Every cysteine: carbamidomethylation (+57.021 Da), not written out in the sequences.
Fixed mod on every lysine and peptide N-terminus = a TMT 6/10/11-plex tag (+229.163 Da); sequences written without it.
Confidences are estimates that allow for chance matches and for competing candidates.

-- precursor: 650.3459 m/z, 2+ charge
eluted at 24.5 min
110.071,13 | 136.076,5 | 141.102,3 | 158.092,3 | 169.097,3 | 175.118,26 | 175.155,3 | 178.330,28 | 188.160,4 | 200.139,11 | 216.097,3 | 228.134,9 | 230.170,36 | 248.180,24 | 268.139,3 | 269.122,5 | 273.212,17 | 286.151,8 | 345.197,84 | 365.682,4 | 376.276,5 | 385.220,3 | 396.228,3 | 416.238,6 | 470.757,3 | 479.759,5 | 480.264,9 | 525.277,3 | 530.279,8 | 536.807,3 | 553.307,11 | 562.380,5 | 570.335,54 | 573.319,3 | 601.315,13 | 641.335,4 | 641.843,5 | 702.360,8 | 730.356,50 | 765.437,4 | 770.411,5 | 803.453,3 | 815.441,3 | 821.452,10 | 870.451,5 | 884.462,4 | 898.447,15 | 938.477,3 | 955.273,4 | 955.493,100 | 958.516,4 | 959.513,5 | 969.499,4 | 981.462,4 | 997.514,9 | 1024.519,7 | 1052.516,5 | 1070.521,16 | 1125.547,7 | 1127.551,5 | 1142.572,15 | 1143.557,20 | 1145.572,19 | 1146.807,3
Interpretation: N[Deamidated]ANAEPAVQR (high, 99%)
PTMs: deamidation on N1
Elemental formula: C51[13C]4H91N16[15N]O19
Share of listed intensity explained: 63%
Protein match: CD99 antigen (CD99, P14209)
Residues: 171-180
Protein's organism: Homo sapiens
Observed mass: 1298.677 Da
Residues the ladder does not order: P6-A7
Matched peaks: 141.102 -> int. PA-CO, 158.092 -> y1-NH3, 169.097 -> int. PA, 175.118 -> y1, 200.139 -> int. VQ-CO, 228.134 -> int. VQ, 230.170 -> tag ion, 286.151 -> y2-NH3, 345.197 -> b1, 385.220 -> y3-NH3, 416.238 -> b2, 530.279 -> b3, 553.307 -> y5-NH3, 570.335 -> y5, 573.319 -> a4, 601.315 -> b4, 641.335 -> p-H2O^2, 641.843 -> p-H2O^2 13C, 702.360 -> a5, 730.356 -> b5, 770.411 -> y7, 870.451 -> a7, 884.462 -> y8, 898.447 -> b7, 938.477 -> y9-NH3, 955.493 -> y9, 997.514 -> b8

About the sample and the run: The sample originates from Homo sapiens. The study tests whether reduced nicotinamide mononucleotide (NMNH) raises NAD+ and NADH more strongly than NMN and how it affects glycolysis, the TCA cycle and cell growth. Proteomics of human cultured cells treated with NMNH or control used TMT sixplex labelling, so each run holds a mix of conditions, apparently split into HPLC fractions. The sample: material: cultured cells. Proteins were digested with trypsin. The measurements used Orbitrap Fusion Lumos as the mass spectrometer and HCD for fragmentation.